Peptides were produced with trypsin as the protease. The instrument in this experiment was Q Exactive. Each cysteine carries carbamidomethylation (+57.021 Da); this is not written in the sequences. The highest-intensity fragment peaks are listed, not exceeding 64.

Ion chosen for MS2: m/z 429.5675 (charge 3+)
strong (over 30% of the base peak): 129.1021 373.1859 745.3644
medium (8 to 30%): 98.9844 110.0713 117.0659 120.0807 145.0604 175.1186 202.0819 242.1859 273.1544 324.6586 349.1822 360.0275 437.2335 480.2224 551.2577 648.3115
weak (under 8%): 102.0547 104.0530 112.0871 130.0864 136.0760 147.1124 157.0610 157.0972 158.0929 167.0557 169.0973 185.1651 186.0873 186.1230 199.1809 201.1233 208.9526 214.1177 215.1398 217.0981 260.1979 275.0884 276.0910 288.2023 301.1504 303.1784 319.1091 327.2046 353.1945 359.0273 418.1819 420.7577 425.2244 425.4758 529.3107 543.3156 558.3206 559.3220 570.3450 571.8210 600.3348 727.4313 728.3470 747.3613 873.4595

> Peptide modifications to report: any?
No.

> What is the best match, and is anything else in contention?
SGGVIKPPAMSSR
Confidence: 0.99

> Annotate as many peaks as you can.
175.1186 (y1), 349.1822 (y3), 480.2224 (y4), 551.2577 (y5), 648.3115 (y6), 324.6586 (y6^2+), 745.3644 (y7), 373.1859 (y7^2+), 873.4595 (y8), 437.2335 (y8^2+), 571.8210 (y11^2+), 600.3348 (y12^2+), 145.0604 (b2), 202.0819 (b3), 301.1504 (b4), 158.0929 (y1-17), 117.0659 (a2), 273.1544 (a4), 129.1021 (internal-GV-28), 157.0972 (internal-GV), 169.0973 (internal-PA), 214.1177 (internal-GGV), 242.1859 (internal-IK), 327.2046 (internal-GGVI), 104.0530 (imm(M)), 112.0871 (imm(R-17))

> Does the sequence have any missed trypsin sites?
No missed sites.

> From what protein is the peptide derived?
Dimethyladenosine transferase 2, mitochondrial (TFB2M, Q9H5Q4, Homo sapiens), residues 158 to 170.

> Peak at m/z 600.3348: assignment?
m/z 600.3348 is labelled y12^2+, which refers to the last 12 residues (GGVIKPPAMSSR), charge 2+.